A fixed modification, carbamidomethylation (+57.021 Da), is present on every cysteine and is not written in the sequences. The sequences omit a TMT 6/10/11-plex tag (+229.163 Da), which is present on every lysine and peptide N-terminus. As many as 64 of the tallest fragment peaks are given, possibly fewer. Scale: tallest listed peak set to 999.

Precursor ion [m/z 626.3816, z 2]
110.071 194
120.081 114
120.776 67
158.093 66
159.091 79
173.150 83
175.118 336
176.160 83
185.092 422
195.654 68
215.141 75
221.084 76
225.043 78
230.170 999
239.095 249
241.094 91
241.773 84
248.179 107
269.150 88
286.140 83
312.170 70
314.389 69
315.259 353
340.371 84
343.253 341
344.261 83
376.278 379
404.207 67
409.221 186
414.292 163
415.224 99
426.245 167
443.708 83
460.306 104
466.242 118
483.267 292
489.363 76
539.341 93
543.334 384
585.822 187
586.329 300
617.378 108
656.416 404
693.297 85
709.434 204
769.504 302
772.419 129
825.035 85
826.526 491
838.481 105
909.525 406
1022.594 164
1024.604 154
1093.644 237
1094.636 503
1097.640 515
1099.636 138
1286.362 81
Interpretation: LAELLGPPGR, probability 0.99
Molecular formula: C54[13C]4H99N14[15N]O15 | Matched intensity: 49% | Backbone bonds with an ion: 7 of 9 | Taxon: Mus musculus | Measured neutral mass: 1250.749 Da | Order taken from the database: P7-G9
Explained peaks:
110.071 194 n/a
120.081 114 n/a
120.776 67 n/a
158.093 66 y1-NH3
159.091 79 n/a
173.150 83 n/a
175.118 336 y1
176.160 83 n/a
185.092 422 n/a
195.654 68 n/a
215.141 75 n/a
221.084 76 n/a
225.043 78 n/a
230.170 999 intact tag
239.095 249 n/a
241.094 91 n/a
241.773 84 n/a
248.179 107 n/a
269.150 88 n/a
286.140 83 n/a
312.170 70 y3-NH3
314.389 69 n/a
315.259 353 a1
340.371 84 n/a
343.253 341 b1
344.261 83 n/a
376.278 379 n/a
404.207 67 n/a
409.221 186 y4-NH3
414.292 163 b2
415.224 99 n/a
426.245 167 y4
443.708 83 n/a
460.306 104 n/a
466.242 118 y5-NH3
483.267 292 y5
489.363 76 n/a
539.341 93 n/a
543.334 384 b3
585.822 187 n/a
586.329 300 n/a
617.378 108 parent-H2O++
656.416 404 b4
693.297 85 n/a
709.434 204 y7
769.504 302 b5
772.419 129 n/a
825.035 85 n/a
826.526 491 b6
838.481 105 y8
909.525 406 y9
1022.594 164 n/a
1024.604 154 n/a
1093.644 237 n/a
1094.636 503 n/a
1097.640 515 n/a
1099.636 138 n/a
1286.362 81 n/a

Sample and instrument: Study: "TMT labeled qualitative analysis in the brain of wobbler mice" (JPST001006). This sample is of Mus musculus origin. Conditions of this sample: material: brain; tmt mix: wobbler and wild type; fraction: 5. Protease for the digest: trypsin. Measured on Q Exactive.